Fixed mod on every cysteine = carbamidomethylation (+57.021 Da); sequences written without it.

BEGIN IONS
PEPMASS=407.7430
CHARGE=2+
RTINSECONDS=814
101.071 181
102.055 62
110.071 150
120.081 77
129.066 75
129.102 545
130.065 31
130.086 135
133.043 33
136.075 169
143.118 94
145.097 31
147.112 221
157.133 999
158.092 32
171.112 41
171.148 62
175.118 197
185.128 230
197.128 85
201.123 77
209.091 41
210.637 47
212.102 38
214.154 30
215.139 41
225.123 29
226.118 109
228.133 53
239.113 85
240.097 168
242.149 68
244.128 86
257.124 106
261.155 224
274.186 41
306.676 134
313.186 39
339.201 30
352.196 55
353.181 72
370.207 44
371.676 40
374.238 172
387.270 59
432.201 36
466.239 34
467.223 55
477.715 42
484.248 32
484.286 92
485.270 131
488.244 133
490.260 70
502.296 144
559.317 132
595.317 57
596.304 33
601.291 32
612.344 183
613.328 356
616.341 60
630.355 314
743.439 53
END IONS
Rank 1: ALQQLNK (confidence 99%)
Chemical formula: C35H63N11O11; Theoretical neutral mass: 813.4709 Da; Precursor mass error: +0.7 ppm; Share of listed intensity explained: 58%; Bond coverage: 6 of 6; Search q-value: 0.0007; Protein: Bifunctional glutamate/proline--tRNA ligase (LOC116297965, A0A6P8IBH0); Order not fixed by the main ion series: none
Explained peaks: {"101.071": "Imm-Q", "129.102": "y1-18", "130.086": "y1-17", "147.112": "y1", "157.133": "a2", "185.128": "b2", "214.154": "int LQ-28", "228.133": "int LN", "242.149": "int LQ", "244.128": "y2-17", "257.124": "int QQ", "261.155": "y2", "313.186": "b3", "370.207": "int LQQ", "374.238": "y3", "484.248": "int QQLN", "484.286": "y4-18", "485.270": "y4-17", "502.296": "y4", "613.328": "y5-17", "630.355": "y5", "743.439": "y6"}

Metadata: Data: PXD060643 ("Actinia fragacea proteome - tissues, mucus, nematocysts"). The sample was obtained from Actinia fragacea. SDT lysis with sonication (tissues homogenised), FASP with trypsin digestion, C18 desalting; nano-LC-MS/MS on PepMap C18 column, Q Exactive HF, positive mode, data-dependent top-15 acquisition. The sample: material: nematocysts; extract: SDT buffer protein extract, trypsin digest. The peptides come from proteins digested with trypsin. The peptides were measured on Q Exactive HF.